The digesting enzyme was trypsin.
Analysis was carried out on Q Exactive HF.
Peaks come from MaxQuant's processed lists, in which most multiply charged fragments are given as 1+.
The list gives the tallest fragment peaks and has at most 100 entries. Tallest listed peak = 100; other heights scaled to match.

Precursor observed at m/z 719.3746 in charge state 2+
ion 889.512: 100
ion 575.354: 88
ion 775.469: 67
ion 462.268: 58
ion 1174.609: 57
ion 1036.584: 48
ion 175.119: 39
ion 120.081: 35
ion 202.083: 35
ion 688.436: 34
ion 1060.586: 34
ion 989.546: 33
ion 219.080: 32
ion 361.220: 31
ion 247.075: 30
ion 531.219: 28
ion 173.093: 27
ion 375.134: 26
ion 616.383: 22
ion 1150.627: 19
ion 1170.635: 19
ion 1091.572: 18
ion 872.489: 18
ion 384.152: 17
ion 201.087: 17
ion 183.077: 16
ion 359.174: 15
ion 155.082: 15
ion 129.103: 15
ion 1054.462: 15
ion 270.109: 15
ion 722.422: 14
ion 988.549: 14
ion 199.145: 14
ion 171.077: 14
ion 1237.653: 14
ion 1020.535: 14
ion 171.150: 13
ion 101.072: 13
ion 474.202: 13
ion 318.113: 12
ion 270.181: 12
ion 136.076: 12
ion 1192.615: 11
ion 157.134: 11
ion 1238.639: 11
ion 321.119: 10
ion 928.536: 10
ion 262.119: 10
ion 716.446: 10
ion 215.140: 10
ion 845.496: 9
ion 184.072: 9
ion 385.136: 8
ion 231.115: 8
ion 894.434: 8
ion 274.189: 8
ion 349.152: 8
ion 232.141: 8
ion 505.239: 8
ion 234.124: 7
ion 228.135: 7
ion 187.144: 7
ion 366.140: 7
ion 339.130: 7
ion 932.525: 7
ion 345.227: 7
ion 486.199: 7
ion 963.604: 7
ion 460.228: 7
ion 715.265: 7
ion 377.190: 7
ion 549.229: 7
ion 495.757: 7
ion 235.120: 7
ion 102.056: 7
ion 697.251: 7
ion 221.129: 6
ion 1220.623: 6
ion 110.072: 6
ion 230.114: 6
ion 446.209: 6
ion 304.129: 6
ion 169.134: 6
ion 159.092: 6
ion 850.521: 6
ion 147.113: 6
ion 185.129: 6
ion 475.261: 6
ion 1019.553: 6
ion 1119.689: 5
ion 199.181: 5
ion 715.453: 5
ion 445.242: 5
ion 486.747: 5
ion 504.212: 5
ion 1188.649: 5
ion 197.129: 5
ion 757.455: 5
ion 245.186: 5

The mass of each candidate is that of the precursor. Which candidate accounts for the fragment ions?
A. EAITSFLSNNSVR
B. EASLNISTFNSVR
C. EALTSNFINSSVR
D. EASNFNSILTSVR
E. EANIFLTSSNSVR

EASNFNSILTSVR, option D.

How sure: very strong, 99%
What each peak is:
- 102.056: a1
- 120.081: F immonium
- 173.093: a2
- 175.119: y1
- 183.077: b2-H2O
- 184.072: int(SN-H2O)
- 187.144: int(LT-CO)
- 197.129: int(LT-H2O)
- 201.087: b2
- 202.083: int(SN)
- 215.140: int(LT)
- 234.124: int(NF-CO)
- 262.119: int(NF)
- 270.109: b3-H2O
- 274.189: y2
- 349.152: int(SNF)
- 361.220: y3
- 384.152: b4-H2O
- 385.136: b4-NH3
- 445.242: y4-NH3
- 462.268: y4
- 531.219: b5-H2O
- 549.229: b5
- 575.354: y5
- 688.436: y6
- 757.455: y7-H2O
- 775.469: y7
- 872.489: y8-NH3
- 889.512: y8
- 1019.553: y9-NH3
- 1036.584: y9
- 1150.627: y10
- 1220.623: y11-NH3
- 1237.653: y11